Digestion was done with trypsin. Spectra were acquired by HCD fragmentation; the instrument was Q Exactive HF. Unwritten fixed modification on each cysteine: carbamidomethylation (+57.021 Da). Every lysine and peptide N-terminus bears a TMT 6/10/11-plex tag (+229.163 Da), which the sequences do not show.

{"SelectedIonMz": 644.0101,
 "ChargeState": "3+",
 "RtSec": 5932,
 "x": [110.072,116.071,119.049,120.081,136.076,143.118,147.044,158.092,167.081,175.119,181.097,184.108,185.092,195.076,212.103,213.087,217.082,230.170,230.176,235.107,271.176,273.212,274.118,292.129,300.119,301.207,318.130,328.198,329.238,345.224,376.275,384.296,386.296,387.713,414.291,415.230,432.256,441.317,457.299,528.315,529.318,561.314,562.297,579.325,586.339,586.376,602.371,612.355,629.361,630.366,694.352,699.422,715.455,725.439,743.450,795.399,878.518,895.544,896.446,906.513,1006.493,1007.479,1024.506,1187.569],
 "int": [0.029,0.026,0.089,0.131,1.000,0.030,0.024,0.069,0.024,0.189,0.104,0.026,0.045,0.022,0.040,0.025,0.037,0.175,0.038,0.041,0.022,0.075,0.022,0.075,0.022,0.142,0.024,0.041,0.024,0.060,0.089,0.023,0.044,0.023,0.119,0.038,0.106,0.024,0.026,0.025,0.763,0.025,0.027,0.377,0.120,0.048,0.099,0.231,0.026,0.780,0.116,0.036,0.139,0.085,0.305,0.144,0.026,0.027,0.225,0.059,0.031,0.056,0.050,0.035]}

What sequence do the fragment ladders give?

The precursor appears at m/z 644.0101 with charge 3+; its neutral mass is 1929.008 Da.

y ions in order from the C-terminus, measured from water plus a proton (19.018):
y1 175.119: +156.101 = R
y3 345.224: +170.105 = a gap, perhaps A + V, or G + L/I
y4 432.256: +87.032 = S
y5 579.325: +147.069 = F
y6 694.352: +115.027 = D
y7 795.399: +101.047 = T
y8 896.446: +101.047 = T
y9 1024.506: +128.060 = Q
y10 1187.569: +163.063 = Y
Beyond the last y ion, up to the whole peptide (MH+): 742.45 = a stretch of undetermined residues

b series, N-terminal end first, starting from the mass of a proton (1.007):
b1 301.207: +300.200 = A with the terminal +229.16
b2 414.291: +113.084 = L/I
b3 529.318: +115.027 = D
b4 630.366: +101.048 = T
b5 743.450: +113.084 = L/I
b6 906.513: +163.063 = Y

So far the sequence reads ALDTLYQTTDFS[170.105]R, with masses in place of the unread parts. Leu and Ile weigh the same, so both are written L.

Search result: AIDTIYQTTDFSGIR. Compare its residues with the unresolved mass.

Gap 170.105 -> GI (170.106)
The whole peptide comes to 1929.005 Da, against 1929.008 measured.

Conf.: firm, 99%
Peak assignments: 136.076 -> Imm-Y, 630.366 -> b4, 529.318 -> b3, 579.325 -> y5, 743.450 -> b5, 612.355 -> b4-18, 896.446 -> y8, 175.119 -> y1, 230.170 -> tag ion, 795.399 -> y7, 301.207 -> b1, 715.455 -> a5, 120.081 -> Imm-F, 414.291 -> b2, 694.352 -> y6, 432.256 -> y4, 602.371 -> a4, 725.439 -> b5-18, 273.212 -> a1, 292.129 -> YQ internal, 158.092 -> y1-17, 345.224 -> y3, 906.513 -> b6, 1007.479 -> y9-17, 1024.506 -> y9, 386.296 -> a2, 235.107 -> FS internal, 328.198 -> y3-17, 415.230 -> y4-17, 217.082 -> DT internal, 1187.569 -> y10, 1006.493 -> y9-18, 562.297 -> y5-17, 878.518 -> a6, 561.314 -> y5-18, 318.130 -> TTD internal, 271.176 -> y2-17, 300.119 -> TTD-18 internal